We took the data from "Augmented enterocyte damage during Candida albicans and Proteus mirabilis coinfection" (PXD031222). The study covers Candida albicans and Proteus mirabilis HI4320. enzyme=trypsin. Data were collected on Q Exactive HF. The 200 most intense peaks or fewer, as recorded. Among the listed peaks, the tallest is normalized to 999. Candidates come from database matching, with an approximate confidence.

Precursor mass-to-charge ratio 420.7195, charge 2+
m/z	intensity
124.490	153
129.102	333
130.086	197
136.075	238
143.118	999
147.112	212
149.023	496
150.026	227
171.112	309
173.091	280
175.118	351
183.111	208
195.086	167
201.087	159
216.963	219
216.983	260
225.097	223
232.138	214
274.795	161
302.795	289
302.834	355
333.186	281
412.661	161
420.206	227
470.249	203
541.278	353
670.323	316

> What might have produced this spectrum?
GLEAHTGR
Posterior probability: 0.99

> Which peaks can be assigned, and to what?
143.118 → a2+
171.112 → b2+
173.091 → EA-CO internal
175.118 → y1+
201.087 → EA internal
232.138 → y2+
333.186 → y3+
470.249 → y4+
541.278 → y5+
670.323 → y6+

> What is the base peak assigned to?
For m/z 143.118, the assignment is a2+: the first 2 residues (GL), charge 1+, minus CO.